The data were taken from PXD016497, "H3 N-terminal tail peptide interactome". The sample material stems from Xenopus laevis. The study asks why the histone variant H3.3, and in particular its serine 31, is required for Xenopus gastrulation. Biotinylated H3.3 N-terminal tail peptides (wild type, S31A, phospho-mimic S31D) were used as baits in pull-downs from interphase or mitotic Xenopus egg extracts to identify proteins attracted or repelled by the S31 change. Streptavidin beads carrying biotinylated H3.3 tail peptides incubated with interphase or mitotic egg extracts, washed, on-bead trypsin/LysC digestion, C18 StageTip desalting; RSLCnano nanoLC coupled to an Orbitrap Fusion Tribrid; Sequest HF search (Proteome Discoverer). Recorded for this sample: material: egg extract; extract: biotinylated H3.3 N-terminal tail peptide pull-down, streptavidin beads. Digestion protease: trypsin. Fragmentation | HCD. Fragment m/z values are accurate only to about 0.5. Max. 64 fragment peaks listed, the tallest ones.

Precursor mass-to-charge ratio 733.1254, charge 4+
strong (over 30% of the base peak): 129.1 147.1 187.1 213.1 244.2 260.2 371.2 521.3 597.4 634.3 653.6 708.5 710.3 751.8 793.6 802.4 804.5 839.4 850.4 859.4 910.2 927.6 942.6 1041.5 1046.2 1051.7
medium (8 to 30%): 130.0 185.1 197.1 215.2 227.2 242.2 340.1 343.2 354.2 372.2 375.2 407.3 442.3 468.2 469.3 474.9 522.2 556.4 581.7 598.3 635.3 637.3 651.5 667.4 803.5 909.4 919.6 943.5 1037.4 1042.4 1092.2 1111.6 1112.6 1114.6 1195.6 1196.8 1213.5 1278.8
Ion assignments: y5 = 634.3 | b3 = 371.2 | y4 = 521.3 | y1-H2O = 129.1 | y16++ = 859.4 | b5 = 597.4 | y7 = 804.5 | b6 = 710.3 | y15++ = 802.4 | y2 = 260.2 | y14++ = 751.8 | b7 = 839.4 | y13++ = 708.5 | y1 = 147.1 | y20++ = 1046.2 | b9 = 1041.5 | b21++ = 1092.2 | y17++ or b8-NH3 = 909.4 | y5 isotope = 635.3 | b9 isotope = 1042.4 | b3-NH3 = 354.2 | a3 = 343.2 | b11-H2O = 1195.6 | b10 = 1112.6 | y3 = 407.3 | y4 isotope = 522.2 | b2 = 242.2 | b11 = 1213.5 | b4 = 468.2
Interpretation: KIEPELESDATITSHDGSTNGLINFIK, 99%
Molecular formula: C127H205N33O46
Monoisotopic mass: 2928.4716 Da
Mass error: +0.3 ppm
Matched intensity: 52%
Backbone bonds with an ion: 19 of 26
Protein: Glucose-6-phosphate isomerase (gpi.S, Q6GP33)
Taxon: Xenopus laevis
Neutral mass: 2928.472 Da
Residues the ladder does not order: K1-I2, S8-D9, H15-N20